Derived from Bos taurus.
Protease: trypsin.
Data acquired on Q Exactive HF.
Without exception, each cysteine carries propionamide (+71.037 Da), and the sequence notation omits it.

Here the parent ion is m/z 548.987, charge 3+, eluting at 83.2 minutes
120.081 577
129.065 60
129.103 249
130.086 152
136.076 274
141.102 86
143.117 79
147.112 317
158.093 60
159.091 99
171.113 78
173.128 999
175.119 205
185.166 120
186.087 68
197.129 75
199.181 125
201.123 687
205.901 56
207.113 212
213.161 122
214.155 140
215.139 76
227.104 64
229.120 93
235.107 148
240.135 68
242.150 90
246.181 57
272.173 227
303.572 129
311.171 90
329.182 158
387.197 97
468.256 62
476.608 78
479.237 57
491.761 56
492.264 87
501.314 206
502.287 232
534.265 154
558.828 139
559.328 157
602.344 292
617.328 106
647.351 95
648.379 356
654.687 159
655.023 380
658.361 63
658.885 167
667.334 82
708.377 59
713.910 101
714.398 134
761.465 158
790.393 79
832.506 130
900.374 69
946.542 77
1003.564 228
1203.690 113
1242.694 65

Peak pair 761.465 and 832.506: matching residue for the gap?
The gap is 71.041, which matches alanine (A), residue mass 71.037.

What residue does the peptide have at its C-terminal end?
R, that is, arginine.

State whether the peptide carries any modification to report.
Negative.

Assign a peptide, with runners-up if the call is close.
SLQLSLGNALFTKPR, probability 99%

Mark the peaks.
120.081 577 imm(F)
129.065 60 none
129.103 249 none
130.086 152 none
136.076 274 none
141.102 86 none
143.117 79 LG-CO internal
147.112 317 none
158.093 60 y1-NH3
159.091 99 none
171.113 78 LG internal
173.128 999 a2
175.119 205 y1
185.166 120 none
186.087 68 NA internal
197.129 75 none
199.181 125 none
201.123 687 b2
205.901 56 none
207.113 212 none
213.161 122 none
214.155 140 LQ-CO internal
215.139 76 none
227.104 64 none
229.120 93 none
235.107 148 none
240.135 68 none
242.150 90 LQ internal
246.181 57 none
272.173 227 y2
303.572 129 none
311.171 90 b3-H2O
329.182 158 b3
387.197 97 none
468.256 62 none
476.608 78 none
479.237 57 none
491.761 56 none
492.264 87 none
501.314 206 y4
502.287 232 y9++
534.265 154 none
558.828 139 y10++
559.328 157 y10++ isotope
602.344 292 y11++
617.328 106 none
647.351 95 none
648.379 356 y5
654.687 159 none
655.023 380 none
658.361 63 none
658.885 167 y12++
667.334 82 none
708.377 59 none
713.910 101 y13-H2O++
714.398 134 y13-NH3++
761.465 158 y6
790.393 79 none
832.506 130 y7
900.374 69 none
946.542 77 y8
1003.564 228 y9
1203.690 113 y11
1242.694 65 none

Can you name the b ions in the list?
b2 and b3.

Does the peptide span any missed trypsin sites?
Zero.